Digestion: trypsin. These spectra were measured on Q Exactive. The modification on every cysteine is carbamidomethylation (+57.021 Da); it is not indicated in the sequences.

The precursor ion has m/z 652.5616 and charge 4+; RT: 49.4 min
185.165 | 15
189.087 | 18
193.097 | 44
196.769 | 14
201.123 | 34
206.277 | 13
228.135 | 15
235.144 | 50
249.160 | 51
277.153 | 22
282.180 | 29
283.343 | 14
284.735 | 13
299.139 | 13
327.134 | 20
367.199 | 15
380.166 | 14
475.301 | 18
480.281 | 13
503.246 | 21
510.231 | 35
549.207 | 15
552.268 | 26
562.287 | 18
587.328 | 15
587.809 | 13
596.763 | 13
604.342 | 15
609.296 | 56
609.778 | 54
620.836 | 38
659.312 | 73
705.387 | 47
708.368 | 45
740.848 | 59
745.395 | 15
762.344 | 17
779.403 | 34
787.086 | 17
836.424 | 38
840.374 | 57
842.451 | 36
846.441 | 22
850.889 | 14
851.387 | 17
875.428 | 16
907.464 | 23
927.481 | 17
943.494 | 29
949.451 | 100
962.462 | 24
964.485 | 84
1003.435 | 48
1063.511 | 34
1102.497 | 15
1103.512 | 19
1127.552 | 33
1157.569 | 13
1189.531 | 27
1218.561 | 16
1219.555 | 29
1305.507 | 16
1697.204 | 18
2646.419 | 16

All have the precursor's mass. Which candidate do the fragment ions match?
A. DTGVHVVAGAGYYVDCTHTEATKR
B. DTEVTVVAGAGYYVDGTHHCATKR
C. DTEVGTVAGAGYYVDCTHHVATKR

Answer A: DTGVHVVAGAGYYVDCTHTEATKR. Number of matched b and y ions: 21 for A, 2 for B and 2 for C.

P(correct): 99%
Marked peaks: 189.087: a2; 228.135: internal VAG; 299.139: internal YY-28; 327.134: internal YY; 475.301: y4; 510.231: b5; 552.268: y9^2+; 604.342: y5; 609.296: b6; 609.778: y10^2+; 659.312: y11^2+; 705.387: y6; 708.368: b7; 740.848: y12^2+; 779.403: b8; 836.424: b9; 842.451: y7; 850.889: y14^2+; 851.387: y14^2+ isotope; 907.464: b10; 943.494: y8; 964.485: b11; 1102.497: b21^2+; 1103.512: y9; 1127.552: b12; 1218.561: y10